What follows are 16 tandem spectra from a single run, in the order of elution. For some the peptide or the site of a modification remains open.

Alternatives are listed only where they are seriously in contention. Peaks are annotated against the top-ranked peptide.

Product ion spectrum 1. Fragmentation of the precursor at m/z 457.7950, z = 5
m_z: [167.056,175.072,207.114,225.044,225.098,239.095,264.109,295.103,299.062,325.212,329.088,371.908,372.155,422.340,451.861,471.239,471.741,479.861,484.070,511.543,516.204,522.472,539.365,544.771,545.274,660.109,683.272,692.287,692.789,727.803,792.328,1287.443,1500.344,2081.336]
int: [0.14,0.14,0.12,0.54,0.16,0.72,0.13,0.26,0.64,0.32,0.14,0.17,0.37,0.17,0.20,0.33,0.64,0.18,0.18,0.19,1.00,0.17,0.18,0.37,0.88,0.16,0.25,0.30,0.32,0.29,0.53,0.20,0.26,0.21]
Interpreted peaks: 372.155 (y3) | 516.204 (y5) | 692.287 (b11^2) | 692.789 (b11^2 isotope) | 727.803 (b12^2) | 792.328 (b13^2)
Leading candidate: TEHTHSH[Carbamidomethyl]HTEEAESVGSHSE
Confidence in the match: very weak, 5%
Also possible: TEHTHSHH[Carbamidomethyl]TEEAESVGSHSE (very weak, 5%); TEH[Carbamidomethyl]THSHHTEEAESVGSHSE (very weak, 5%); TEHTH[Carbamidomethyl]SHHTEEAESVGSHSE (very weak, 5%)
Same sequence; the site is what is uncertain.

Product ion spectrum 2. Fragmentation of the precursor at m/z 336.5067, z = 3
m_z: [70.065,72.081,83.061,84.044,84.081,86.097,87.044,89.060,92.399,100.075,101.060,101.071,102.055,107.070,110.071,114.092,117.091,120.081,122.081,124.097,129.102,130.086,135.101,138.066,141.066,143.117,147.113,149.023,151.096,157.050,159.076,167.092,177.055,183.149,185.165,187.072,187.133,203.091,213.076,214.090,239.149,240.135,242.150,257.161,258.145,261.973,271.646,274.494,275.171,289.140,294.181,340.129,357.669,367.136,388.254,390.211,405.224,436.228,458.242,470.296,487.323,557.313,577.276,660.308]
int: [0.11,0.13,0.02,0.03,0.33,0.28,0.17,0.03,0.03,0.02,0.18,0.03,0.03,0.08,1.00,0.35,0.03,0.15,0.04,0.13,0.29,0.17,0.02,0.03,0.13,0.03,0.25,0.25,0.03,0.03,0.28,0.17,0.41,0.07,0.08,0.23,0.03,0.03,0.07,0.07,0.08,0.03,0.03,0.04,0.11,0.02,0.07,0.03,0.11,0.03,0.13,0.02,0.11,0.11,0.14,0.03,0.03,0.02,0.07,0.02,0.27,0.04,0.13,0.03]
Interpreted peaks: 70.065 (Imm-P) | 84.081 (Imm-K-17) | 86.097 (Imm-L/I) | 110.071 (Imm-H) | 120.081 (Imm-F) | 129.102 (y1-18) | 130.086 (y1-17) | 147.113 (y1) | 271.646 (b4^2) | 294.181 (y2) | 357.669 (b6^2) | 367.136 (H[Carbamidomethyl]GD internal) | 405.224 (PIH[Carbamidomethyl] internal) | 577.276 (PIH[Carbamidomethyl]GD internal) | 660.308 (y5)
Leading candidate: HPIH[Carbamidomethyl]GDFK
Confidence in the match: very weak, 35%
Also possible: [Carbamidomethyl]-HPIHGDFK (very weak, 5%)
Same sequence; the site is what is uncertain.

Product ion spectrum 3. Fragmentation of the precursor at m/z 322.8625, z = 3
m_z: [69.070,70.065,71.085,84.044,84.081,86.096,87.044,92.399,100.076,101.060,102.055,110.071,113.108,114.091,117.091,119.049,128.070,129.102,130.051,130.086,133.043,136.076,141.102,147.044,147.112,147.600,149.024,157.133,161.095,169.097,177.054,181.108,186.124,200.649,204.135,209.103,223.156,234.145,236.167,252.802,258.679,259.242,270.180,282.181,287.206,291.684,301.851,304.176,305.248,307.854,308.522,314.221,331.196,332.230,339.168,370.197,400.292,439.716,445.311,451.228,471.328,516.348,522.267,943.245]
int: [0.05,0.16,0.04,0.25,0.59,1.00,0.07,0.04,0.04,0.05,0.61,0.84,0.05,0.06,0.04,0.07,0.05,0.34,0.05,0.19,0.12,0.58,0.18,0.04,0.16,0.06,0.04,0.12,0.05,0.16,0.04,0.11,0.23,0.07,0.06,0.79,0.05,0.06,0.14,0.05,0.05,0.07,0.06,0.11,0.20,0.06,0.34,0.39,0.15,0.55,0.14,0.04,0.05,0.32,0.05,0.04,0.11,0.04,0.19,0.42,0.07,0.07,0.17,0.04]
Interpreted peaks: 84.044 (Imm-E-18) | 84.081 (Imm-K-17) | 86.096 (Imm-L/I) | 102.055 (Imm-E) | 110.071 (Imm-H) | 129.102 (y1-18) | 130.086 (y1-17) | 147.112 (y1) | 181.108 (a2) | 209.103 (b2) | 223.156 (y3^2) | 258.679 (y4^2) | 304.176 (b3-18) | 332.230 (y2) | 445.311 (y3) | 451.228 (b4) | 516.348 (y4) | 522.267 (b5)
Leading candidate: HALEALK[Carbamidomethyl]K
Confidence in the match: moderate, 75%

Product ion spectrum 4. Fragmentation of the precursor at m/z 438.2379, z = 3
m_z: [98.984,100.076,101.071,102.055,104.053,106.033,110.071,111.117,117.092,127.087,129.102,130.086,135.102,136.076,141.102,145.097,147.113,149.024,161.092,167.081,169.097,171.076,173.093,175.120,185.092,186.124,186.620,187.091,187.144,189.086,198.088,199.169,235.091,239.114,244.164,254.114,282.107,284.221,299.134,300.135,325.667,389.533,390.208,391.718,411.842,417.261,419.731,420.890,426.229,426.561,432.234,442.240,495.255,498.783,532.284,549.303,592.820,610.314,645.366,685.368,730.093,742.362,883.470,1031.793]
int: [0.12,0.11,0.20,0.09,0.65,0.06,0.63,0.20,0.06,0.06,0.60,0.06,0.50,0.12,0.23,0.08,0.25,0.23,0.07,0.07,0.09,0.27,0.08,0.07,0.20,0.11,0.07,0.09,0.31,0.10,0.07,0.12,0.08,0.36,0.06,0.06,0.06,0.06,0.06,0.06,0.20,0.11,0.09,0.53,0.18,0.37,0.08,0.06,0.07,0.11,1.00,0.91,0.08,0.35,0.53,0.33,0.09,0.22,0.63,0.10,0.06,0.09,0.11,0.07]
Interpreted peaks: no ion series assigned
Leading candidate: not identified

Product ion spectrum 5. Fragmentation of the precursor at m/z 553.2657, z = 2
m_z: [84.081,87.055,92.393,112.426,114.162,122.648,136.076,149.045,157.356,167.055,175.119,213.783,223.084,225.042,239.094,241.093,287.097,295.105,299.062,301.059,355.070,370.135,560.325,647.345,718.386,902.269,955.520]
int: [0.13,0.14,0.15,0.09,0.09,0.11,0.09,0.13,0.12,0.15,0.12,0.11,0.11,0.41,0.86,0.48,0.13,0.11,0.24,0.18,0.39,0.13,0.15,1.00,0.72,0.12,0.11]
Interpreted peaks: 87.055 (Imm-N) | 175.119 (y1) | 287.097 (b3) | 370.135 (b4-18) | 560.325 (y5) | 647.345 (y6) | 718.386 (y7)
Leading candidate: DGNTASSNALR
Confidence in the match: very strong, 99%

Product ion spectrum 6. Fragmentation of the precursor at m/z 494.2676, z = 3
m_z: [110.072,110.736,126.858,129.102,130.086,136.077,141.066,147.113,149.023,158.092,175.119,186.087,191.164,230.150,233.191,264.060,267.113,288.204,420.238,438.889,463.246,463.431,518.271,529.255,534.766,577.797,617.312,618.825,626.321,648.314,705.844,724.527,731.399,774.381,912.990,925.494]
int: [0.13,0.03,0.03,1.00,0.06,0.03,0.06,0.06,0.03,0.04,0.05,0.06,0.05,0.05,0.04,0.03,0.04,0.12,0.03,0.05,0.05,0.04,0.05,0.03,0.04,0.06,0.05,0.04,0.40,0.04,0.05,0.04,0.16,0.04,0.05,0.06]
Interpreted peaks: 110.072 (Imm-H) | 158.092 (y1-17) | 175.119 (y1) | 230.150 (b2) | 288.204 (y2) | 463.246 (y7^2) | 518.271 (y8-18^2) | 577.797 (y9^2) | 617.312 (y10-18^2) | 626.321 (y10^2) | 731.399 (y6) | 925.494 (y7)
Leading candidate: TKPTQH[Carbamidomethyl]SVQELR
Confidence in the match: moderate, 75%

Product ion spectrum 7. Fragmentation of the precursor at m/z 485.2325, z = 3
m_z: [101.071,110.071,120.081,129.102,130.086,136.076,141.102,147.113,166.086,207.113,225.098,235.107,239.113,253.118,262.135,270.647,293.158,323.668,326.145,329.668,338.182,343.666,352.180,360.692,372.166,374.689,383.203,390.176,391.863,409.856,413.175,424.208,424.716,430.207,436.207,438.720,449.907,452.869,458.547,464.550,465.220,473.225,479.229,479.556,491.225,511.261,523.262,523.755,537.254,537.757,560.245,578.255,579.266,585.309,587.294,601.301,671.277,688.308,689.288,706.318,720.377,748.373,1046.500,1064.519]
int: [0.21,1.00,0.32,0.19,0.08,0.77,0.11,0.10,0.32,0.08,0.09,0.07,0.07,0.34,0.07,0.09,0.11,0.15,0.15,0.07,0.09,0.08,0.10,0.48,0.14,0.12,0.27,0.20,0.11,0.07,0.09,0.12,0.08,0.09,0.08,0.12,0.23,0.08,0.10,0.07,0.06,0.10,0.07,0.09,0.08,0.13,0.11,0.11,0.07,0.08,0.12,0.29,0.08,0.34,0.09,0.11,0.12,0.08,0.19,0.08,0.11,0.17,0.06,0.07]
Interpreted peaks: 101.071 (Imm-Q) | 110.071 (Imm-H) | 120.081 (Imm-F) | 136.076 (Imm-Y) | 166.086 (y1) | 225.098 (HS internal) | 235.107 (y2-18) | 239.113 (TH internal) | 253.118 (y2) | 293.158 (b4^2) | 326.145 (STH internal) | 372.166 (y3-18) | 374.689 (b5^2) | 390.176 (y3) | 413.175 (STHS internal) | 430.207 (b6-17^2) | 438.720 (b6^2) | 473.225 (b7-18^2) | 479.229 (prec-18^3) | 479.556 (prec-17^3) | 491.225 (y4) | 523.755 (b8-18^2) | 560.245 (y5-18) | 578.255 (y5) | 585.309 (b4) | 688.308 (y6-18) | 689.288 (y6-17) | 706.318 (y6) | 720.377 (a5) | 748.373 (b5) | 1046.500 (b8-18) | 1064.519 (b8)
Leading candidate: KRE[Carbamidomethyl]NYQSTHSF
Confidence in the match: weak, 40%
Also possible: [Carbamidomethyl]-KRENYQSTHSF (very weak, 10%)
Same sequence; the site is what is uncertain.

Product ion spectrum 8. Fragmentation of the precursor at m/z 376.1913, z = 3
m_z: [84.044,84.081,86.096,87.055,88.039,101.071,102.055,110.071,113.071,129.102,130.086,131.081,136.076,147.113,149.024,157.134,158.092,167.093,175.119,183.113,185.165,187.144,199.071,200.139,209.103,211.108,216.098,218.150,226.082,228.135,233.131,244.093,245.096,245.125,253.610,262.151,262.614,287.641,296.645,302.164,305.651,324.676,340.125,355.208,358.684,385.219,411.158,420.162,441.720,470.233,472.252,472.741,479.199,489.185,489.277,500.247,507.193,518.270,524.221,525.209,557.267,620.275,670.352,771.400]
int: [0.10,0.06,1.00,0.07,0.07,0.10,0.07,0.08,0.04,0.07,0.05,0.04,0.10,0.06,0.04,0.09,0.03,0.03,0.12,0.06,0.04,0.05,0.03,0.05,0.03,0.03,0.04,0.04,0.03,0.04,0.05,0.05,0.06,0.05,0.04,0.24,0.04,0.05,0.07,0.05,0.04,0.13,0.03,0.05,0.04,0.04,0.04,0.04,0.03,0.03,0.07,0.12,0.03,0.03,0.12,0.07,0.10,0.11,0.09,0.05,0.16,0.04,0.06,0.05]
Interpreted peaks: 84.044 (Imm-E-18) | 86.096 (Imm-L/I) | 87.055 (Imm-N) | 102.055 (a1) | 110.071 (Imm-H) | 158.092 (y1-17) | 175.119 (y1) | 200.139 (IN-28 internal) | 216.098 (a2) | 226.082 (b2-18) | 228.135 (IN internal) | 244.093 (b2) | 245.125 (y2-17) | 262.151 (y2) | 420.162 (b3-18) | 472.252 (y4-17) | 489.277 (y4) | 507.193 (b4-18) | 525.209 (b4) | 620.275 (b5-18)
Leading candidate: ENH[Carbamidomethyl]SINISR
Confidence in the match: moderate, 70%

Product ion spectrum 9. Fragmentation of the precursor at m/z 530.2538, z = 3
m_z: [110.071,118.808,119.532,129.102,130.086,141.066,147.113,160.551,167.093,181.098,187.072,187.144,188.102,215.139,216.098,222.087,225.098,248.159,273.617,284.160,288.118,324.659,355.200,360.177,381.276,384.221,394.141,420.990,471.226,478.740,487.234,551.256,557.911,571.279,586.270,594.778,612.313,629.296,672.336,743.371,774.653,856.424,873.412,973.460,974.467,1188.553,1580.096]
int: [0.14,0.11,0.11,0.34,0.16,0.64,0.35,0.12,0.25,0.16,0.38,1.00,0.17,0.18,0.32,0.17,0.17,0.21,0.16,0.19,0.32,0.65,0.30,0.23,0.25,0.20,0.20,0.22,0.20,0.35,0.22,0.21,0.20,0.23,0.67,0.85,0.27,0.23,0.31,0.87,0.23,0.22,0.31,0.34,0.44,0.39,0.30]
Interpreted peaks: 110.071 (Imm-H) | 129.102 (y1-18) | 130.086 (y1-17) | 147.113 (y1) | 187.072 (b2) | 248.159 (y2) | 288.118 (b3) | 360.177 (y3-17) | 487.234 (y8^2) | 571.279 (y4) | 586.270 (y10-17^2) | 594.778 (y10^2) | 672.336 (y5) | 743.371 (y6) | 973.460 (y8) | 1188.553 (y10)
Leading candidate: ADTINTTEATH[Carbamidomethyl]ETK
Confidence in the match: moderate, 65%
Also possible: ADTINTTEATHE[Carbamidomethyl]TK (very weak, 10%)
Same sequence; the site is what is uncertain.

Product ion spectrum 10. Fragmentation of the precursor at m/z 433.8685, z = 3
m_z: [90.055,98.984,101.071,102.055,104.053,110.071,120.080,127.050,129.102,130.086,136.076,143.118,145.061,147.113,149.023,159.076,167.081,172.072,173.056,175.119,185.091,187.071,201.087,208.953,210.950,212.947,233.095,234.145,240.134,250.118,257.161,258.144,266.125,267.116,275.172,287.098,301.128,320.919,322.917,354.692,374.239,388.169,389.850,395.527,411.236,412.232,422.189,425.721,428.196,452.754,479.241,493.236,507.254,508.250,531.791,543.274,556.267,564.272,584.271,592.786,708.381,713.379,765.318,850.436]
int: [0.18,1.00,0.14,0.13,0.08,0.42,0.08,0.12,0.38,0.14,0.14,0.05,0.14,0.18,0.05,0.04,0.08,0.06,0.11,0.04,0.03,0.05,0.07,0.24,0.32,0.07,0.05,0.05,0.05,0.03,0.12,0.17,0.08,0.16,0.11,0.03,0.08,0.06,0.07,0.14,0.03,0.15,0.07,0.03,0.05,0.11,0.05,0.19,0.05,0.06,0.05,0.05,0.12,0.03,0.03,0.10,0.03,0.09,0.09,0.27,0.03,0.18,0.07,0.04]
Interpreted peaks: 101.071 (Imm-Q) | 104.053 (Imm-M) | 110.071 (Imm-H) | 129.102 (y1-18) | 130.086 (y1-17) | 136.076 (Imm-Y) | 145.061 (a2) | 147.113 (y1) | 173.056 (b2) | 257.161 (y2-18) | 258.144 (y2-17) | 275.172 (y2) | 287.098 (b3) | 395.527 (y10^3) | 412.232 (y3) | 425.721 (y7^2) | 428.196 (prec-17^3) | 507.254 (y8^2) | 543.274 (y4) | 564.272 (y9^2) | 584.271 (y10-17^2) | 592.786 (y10^2) | 713.379 (y6) | 850.436 (y7)
Leading candidate: N[Deamidated]GNYHGIMHQK
Confidence in the match: very strong, 99%

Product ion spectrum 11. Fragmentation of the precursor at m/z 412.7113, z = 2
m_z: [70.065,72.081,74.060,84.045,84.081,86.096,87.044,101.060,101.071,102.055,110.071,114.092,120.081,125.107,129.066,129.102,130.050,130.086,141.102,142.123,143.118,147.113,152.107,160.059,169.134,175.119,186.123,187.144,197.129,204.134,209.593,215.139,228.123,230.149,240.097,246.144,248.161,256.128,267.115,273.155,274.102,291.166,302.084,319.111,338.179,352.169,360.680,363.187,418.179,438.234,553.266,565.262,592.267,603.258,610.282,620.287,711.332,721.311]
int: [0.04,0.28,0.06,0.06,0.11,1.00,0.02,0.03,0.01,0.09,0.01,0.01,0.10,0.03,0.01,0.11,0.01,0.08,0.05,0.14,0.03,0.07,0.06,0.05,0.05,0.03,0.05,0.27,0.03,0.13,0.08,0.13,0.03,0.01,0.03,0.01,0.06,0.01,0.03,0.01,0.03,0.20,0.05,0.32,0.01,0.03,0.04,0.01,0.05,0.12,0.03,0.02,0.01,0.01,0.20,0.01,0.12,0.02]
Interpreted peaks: no ion series assigned
Leading candidate: no reliable match

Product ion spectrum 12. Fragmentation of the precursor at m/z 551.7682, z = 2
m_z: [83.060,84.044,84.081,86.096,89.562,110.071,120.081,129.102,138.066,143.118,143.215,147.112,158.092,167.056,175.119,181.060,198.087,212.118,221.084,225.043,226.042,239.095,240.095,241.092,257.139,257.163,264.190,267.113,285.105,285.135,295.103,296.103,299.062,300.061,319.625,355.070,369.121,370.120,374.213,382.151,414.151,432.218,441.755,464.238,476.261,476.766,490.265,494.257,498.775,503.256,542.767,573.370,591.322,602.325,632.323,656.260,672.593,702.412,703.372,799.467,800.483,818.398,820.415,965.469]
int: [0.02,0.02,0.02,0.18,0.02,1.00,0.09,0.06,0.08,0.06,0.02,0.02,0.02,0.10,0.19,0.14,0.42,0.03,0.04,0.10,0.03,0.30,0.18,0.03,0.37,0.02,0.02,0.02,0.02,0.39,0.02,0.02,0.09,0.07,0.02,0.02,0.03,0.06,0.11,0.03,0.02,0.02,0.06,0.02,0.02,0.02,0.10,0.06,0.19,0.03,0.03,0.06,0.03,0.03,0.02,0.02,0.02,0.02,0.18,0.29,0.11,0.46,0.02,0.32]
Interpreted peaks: 84.044 (Imm-E-18) | 110.071 (Imm-H) | 120.081 (Imm-F) | 158.092 (y1-17) | 175.119 (y1) | 257.139 (a2) | 285.135 (b2) | 374.213 (y4) | 382.151 (b3-18) | 503.256 (y5) | 542.767 (prec-18^2) | 602.325 (y6) | 703.372 (y7) | 818.398 (y8) | 965.469 (y9)
Leading candidate: HFDTVEAGAR
Confidence in the match: very strong, 99%

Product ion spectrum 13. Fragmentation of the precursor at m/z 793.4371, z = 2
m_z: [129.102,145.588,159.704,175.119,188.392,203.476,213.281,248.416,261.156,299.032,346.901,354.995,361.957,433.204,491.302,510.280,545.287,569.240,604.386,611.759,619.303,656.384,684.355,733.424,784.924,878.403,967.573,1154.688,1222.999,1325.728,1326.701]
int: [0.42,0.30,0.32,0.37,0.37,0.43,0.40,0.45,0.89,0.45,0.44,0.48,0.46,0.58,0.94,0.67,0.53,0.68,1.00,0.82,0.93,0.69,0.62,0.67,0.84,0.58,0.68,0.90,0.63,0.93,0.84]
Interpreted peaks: 129.102 (y1-18) | 261.156 (y2) | 433.204 (y4) | 510.280 (b4-18) | 619.303 (y6) | 656.384 (b5) | 784.924 (prec-17^2) | 967.573 (b8) | 1325.728 (b12)
Leading candidate: [Carbamidomethyl]-RLSNKPTISVGDNK
Confidence in the match: very weak, 30%
Also possible: RLSNK[Carbamidomethyl]PTISVGDNK (very weak, 5%)
Same sequence; the site is what is uncertain.

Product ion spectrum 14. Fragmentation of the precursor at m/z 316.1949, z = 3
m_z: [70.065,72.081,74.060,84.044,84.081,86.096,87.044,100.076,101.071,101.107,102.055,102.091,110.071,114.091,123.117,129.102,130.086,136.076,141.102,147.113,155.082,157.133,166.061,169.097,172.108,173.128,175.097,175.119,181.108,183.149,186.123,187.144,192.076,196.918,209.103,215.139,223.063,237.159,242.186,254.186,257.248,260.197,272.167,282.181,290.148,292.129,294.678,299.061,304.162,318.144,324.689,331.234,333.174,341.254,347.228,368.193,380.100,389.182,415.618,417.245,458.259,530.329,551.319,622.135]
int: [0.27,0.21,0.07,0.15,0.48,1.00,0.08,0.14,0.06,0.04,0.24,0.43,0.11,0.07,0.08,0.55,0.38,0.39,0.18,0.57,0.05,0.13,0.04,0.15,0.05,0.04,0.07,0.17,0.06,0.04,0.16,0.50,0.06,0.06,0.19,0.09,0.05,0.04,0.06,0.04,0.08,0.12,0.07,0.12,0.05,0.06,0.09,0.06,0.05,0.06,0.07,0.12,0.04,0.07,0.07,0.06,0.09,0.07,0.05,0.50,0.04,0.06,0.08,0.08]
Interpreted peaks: 70.065 (Imm-P) | 74.060 (y1^2) | 84.081 (Imm-K-17) | 86.096 (Imm-L/I) | 101.107 (Imm-K) | 129.102 (y1-18) | 130.086 (y1-17) | 136.076 (Imm-Y) | 141.102 (b2-18^2) | 147.113 (y1) | 155.082 (PG internal) | 242.186 (y2-18) | 260.197 (y2) | 282.181 (b2-17) | 292.129 (GYA internal) | 318.144 (PGY internal) | 324.689 (y6^2) | 331.234 (y3) | 389.182 (PGYA internal) | 417.245 (y7^2) | 551.319 (y5)
Leading candidate: LK[Carbamidomethyl]PGYAIK
Confidence in the match: weak, 40%
Also possible: [Carbamidomethyl]-LKPGYAIK (very weak, 35%)
Same sequence; the site is what is uncertain.

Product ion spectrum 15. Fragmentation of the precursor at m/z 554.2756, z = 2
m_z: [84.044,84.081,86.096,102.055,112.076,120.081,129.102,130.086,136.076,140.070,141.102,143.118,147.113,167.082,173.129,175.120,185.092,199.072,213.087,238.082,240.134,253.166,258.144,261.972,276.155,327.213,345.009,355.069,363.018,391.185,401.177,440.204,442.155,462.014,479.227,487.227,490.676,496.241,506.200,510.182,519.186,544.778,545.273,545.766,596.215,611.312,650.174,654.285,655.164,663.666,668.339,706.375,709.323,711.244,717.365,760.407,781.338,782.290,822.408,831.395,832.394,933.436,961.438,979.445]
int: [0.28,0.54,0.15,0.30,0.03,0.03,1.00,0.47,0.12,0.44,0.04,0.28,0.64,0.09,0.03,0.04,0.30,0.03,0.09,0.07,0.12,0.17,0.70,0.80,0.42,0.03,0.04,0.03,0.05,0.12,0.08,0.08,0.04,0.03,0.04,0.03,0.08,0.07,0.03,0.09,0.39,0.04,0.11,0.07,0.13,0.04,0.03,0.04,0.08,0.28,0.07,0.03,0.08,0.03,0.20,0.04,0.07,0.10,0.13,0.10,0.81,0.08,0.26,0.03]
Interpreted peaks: 84.044 (Imm-E-18) | 84.081 (Imm-K-17) | 86.096 (Imm-L/I) | 102.055 (Imm-E) | 120.081 (Imm-F) | 129.102 (y1-18) | 130.086 (y1-17) | 143.118 (a1) | 147.113 (y1) | 258.144 (y2-18) | 276.155 (y2) | 327.213 (b2) | 391.185 (y3) | 545.273 (prec-18^2) | 545.766 (prec-17^2) | 717.365 (b5) | 781.338 (y6) | 832.394 (b6) | 933.436 (a7) | 961.438 (b7)
Leading candidate: [Carbamidomethyl]-IRFQDDEK
Confidence in the match: moderate, 65%

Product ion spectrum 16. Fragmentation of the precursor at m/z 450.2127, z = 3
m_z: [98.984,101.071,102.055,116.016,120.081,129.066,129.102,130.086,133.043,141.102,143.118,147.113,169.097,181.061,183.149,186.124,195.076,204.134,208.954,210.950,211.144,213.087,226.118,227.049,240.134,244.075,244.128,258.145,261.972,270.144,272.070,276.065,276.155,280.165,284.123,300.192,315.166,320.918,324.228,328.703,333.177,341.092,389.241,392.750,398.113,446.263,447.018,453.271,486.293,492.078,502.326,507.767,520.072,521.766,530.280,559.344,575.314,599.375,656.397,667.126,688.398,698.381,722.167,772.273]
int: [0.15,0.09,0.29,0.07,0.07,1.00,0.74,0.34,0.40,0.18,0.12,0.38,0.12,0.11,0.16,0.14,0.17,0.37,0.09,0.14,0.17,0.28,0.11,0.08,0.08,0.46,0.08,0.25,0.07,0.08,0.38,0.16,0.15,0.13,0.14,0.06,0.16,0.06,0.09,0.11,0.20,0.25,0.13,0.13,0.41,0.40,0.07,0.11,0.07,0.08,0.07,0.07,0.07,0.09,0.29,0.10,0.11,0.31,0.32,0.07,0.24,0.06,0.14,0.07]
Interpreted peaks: 102.055 (a1) | 129.102 (y1-18) | 130.086 (y1-17) | 133.043 (Imm-C(cam)) | 147.113 (y1) | 272.070 (b2-18) | 315.166 (y2-18) | 324.228 (PLL internal) | 328.703 (y5^2) | 333.177 (y2) | 392.750 (y6^2) | 446.263 (y3) | 521.766 (y8-17^2) | 530.280 (y8^2) | 559.344 (y4) | 656.397 (y5) | 772.273 (b6-18)
Leading candidate: EC[Carbamidomethyl]C[Carbamidomethyl]DKPLLE[Carbamidomethyl]K
Confidence in the match: weak, 50%
Also possible: EC[Carbamidomethyl]C[Carbamidomethyl]DK[Carbamidomethyl]PLLEK (very weak, 20%)
Same sequence; the site is what is uncertain.

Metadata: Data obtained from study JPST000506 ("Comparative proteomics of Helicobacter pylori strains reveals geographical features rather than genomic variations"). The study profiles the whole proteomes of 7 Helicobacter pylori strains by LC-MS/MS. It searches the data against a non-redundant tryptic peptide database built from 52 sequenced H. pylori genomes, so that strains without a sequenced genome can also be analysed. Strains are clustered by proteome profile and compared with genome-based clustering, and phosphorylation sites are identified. Sample conditions: organism: Helicobacter pylori. The digestion used trypsin.